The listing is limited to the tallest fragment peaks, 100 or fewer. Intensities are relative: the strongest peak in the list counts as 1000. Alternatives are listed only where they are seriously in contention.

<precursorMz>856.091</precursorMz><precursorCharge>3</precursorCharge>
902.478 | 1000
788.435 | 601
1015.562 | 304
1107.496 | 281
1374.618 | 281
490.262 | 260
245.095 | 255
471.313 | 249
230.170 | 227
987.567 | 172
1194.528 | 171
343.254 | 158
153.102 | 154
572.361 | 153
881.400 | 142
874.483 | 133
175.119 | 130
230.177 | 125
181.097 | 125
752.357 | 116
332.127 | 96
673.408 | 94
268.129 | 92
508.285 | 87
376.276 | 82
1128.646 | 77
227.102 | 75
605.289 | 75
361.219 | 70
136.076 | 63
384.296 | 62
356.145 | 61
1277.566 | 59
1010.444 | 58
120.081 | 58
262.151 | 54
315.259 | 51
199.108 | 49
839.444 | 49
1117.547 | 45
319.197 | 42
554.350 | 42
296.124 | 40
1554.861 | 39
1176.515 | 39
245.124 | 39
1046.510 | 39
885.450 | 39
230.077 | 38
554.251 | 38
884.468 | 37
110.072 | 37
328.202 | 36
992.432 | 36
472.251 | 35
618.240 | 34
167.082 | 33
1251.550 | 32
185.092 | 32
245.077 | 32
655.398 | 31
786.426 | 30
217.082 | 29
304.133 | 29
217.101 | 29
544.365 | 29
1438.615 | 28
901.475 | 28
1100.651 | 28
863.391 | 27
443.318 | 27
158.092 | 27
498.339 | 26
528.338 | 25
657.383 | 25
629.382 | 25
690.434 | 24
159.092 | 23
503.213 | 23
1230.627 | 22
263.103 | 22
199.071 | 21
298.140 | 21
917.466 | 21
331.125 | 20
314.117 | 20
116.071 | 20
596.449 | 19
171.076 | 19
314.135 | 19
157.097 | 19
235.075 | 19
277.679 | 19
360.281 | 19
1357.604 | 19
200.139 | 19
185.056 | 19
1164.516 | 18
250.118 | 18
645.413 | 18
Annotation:
| m/z | ion |
|---|---|
| 175.119 | y1 +R |
| 262.151 | y2 +S |
| 361.219 | y3 +V |
| 490.262 | y4 +E |
| 605.289 | y5 +D |
| 752.357 | y6 +F |
| 881.400 | y7 +E |
| 1010.444 | y8 +E |
| 1107.496 | y9 +P |
| 554.251 | y9^2 |
| 1194.528 | y10 +S |
| 1438.615 | y12 +PM(ox) |
| 343.254 | b1 +(tmt)-L |
| 471.313 | b2 +Q |
| 572.361 | b3 +T |
| 673.408 | b4 +T |
| 788.435 | b5 +D |
| 902.478 | b6 +N |
| 1015.562 | b7 +L |
| 1128.646 | b8 +L |
| 158.092 | y1-NH3 |
| 245.124 | y2-NH3 |
| 472.251 | y4-H2O |
| 863.391 | y7-H2O |
| 992.432 | y8-H2O |
| 1176.515 | y10-H2O |
| 1277.566 | y11-CH4SO |
| 1374.618 | y12-CH4SO |
| 554.350 | b3-H2O |
| 655.398 | b4-H2O |
| 884.468 | b6-H2O |
| 885.450 | b6-NH3 |
| 315.259 | a1 |
| 443.318 | a2 |
| 544.365 | a3 |
| 645.413 | a4 |
| 874.483 | a6 |
| 987.567 | a7 |
| 1100.651 | a8 |
| 157.097 | internal SP-CO |
| 167.082 | internal SP-H2O |
| 185.092 | internal SP |
| 199.071 | internal TD-H2O |
| 199.108 | internal PE-CO |
| 217.082 | internal TD |
| 217.101 | internal PM(ox)-CO |
| 227.102 | internal PE |
| 230.077 | internal DN |
| 235.075 | internal M(ox)S |
| 245.077 | internal DE |
| 245.095 | internal PM(ox) |
| 263.103 | internal FD |
| 296.124 | internal SPE-H2O |
| 314.117 | internal PM(ox)S-H2O |
| 314.135 | internal SPE |
| 331.125 | internal TDN |
| 332.127 | internal PM(ox)S |
| 356.145 | internal PEE |
| 503.213 | internal PEEF |
| 618.240 | internal PEEFD |
| 120.081 | imm F |
| 230.170 | tag ion |
Ranking:
#1 (tmt)-LQTTDNLLPM(ox)SPEEFDEVSR | 99%
Backbone bonds with an ion: 18 of 19 | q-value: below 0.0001 | Protein: Signal transducer and activator of transcription 1-alpha/beta (STAT1, P42224) | Location: 717-736 | Organism: Homo sapiens | Neutral mass: 2565.251 Da | Order not shown by the fragments: P9-M10

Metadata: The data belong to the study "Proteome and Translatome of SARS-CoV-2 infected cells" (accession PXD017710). Material from Homo sapiens was analysed. Conditions of this sample: run type: fraction series; material: cells; fraction: 3. The sample was digested using trypsin. MS/MS on Q Exactive HF, fragmentation by HCD.